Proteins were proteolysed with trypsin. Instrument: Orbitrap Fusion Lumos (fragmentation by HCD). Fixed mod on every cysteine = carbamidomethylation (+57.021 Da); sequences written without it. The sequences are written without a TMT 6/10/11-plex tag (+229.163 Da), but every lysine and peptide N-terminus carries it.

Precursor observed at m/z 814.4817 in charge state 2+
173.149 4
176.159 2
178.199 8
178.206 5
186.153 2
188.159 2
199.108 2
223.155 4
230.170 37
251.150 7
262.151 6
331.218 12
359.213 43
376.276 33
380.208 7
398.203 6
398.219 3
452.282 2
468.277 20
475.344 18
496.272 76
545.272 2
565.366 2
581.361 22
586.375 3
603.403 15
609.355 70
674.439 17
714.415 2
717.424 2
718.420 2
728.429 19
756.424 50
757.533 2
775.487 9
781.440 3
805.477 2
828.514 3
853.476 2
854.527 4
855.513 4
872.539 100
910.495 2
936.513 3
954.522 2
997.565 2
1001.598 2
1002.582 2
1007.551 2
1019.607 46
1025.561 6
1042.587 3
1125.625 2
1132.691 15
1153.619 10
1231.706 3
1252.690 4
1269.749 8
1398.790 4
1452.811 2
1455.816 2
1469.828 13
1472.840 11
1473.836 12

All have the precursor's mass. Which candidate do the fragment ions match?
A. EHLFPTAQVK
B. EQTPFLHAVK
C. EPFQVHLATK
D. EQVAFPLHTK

Answer: A

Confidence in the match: almost certain
Matched peaks:
376.276,y1
475.344,y2
603.403,y3
674.439,y4
775.487,y5
872.539,y6
1019.607,y7
1132.691,y8
1269.749,y9
359.213,b1
496.272,b2
609.355,b3
756.424,b4
853.476,b5
954.522,b6
1025.561,b7
1153.619,b8
1252.690,b9
586.375,y3-NH3
854.527,y6-H2O
855.513,y6-NH3
1001.598,y7-H2O
1002.582,y7-NH3
936.513,b6-H2O
1007.551,b7-H2O
331.218,a1
468.277,a2
581.361,a3
728.429,a4
997.565,a7
1125.625,a8
805.477,prec-H2O++
199.108,int(PT)
223.155,int(HL-CO)
251.150,int(HL)
398.203,int(PTAQ)
398.219,int(HLF)
230.170,whole tag